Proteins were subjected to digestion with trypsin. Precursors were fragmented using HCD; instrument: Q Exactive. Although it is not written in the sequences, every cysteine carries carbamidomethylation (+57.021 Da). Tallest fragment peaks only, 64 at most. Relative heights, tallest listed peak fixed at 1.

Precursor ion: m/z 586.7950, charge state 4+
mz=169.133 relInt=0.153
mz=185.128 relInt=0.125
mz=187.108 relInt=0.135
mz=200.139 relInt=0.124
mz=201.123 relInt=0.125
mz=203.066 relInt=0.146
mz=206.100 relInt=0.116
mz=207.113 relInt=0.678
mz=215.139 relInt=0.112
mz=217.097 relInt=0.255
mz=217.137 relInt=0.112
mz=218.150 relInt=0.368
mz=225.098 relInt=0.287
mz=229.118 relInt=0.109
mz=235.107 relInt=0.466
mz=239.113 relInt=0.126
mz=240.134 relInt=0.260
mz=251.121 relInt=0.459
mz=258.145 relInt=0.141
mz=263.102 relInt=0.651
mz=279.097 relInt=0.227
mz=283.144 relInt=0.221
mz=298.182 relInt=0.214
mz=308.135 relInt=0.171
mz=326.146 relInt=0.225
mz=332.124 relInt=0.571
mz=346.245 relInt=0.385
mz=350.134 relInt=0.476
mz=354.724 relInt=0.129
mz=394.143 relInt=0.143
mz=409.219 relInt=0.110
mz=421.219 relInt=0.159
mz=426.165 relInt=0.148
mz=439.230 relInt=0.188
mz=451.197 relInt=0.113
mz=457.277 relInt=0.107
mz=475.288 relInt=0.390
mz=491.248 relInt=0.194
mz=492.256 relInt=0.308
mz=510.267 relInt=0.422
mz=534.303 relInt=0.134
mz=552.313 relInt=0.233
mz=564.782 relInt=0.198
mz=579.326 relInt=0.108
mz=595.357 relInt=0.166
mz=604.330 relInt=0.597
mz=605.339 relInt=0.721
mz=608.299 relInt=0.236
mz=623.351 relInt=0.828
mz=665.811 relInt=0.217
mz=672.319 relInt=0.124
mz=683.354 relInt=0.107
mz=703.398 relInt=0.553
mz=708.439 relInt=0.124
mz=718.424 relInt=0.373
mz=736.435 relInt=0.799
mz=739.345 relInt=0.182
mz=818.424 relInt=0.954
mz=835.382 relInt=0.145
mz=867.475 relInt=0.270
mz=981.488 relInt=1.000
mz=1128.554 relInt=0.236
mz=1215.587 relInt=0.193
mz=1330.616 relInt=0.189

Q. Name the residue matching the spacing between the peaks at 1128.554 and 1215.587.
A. It works out to 87.033, which fits serine (S) (residue mass 87.032).

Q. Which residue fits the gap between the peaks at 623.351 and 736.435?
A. Subtraction gives 113.084, which matches the residue mass of leucine or isoleucine (L/I) (113.084).

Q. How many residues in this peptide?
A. Peptide length = 20 residues.

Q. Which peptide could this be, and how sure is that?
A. ALSHTLLMFDSFYDVEEKAK, 99%

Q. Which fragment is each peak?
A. 981.49 y8, 818.42 y7, 623.35 b6, 736.44 b7, 605.34 b6-H2O, 207.11 internal-SF-CO, 263.10 internal-FD, 604.33 y5, 332.12 internal-FDS-H2O, 703.40 y6, 350.13 internal-FDS, 235.11 internal-SF, 510.27 b5, 475.29 y4, 346.25 y3, 718.42 b7-H2O, 218.15 y2, 492.26 b5-H2O, 225.10 internal-SH, 867.48 b8, 240.13 internal-EK-H2O, 217.10 internal-SF-H2O, 608.30 y10^2+, 1128.55 y9, 279.10 internal-YD, 326.15 internal-SHT, 665.81 y11^2+, 564.78 y9^2+, 491.25 y8^2+, 1215.59 y10, 1330.62 y11, 439.23 internal-LSHT, 739.35 y12^2+, 308.14 internal-SHT-H2O, 595.36 a6, 426.17 internal-FYD, 203.07 internal-DS, 394.14 internal-MFD, 258.15 internal-EK, 239.11 internal-HT, 201.12 y2-NH3, 185.13 b2, 708.44 a7, 200.14 y2-H2O, 215.14 internal-TL, 409.22 b4, 229.12 internal-VE, 457.28 y4-H2O

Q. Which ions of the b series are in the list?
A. b2, b4, b5, b6, b7 and b8.

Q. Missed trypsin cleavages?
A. Yes, 1: after K18.

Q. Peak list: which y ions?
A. y2, y3, y4, y5, y6, y7, y8, y9, y10, y11 and y12.

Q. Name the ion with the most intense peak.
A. m/z 981.488, ion y8, the last 8 residues (YDVEEKAK), charge 1+.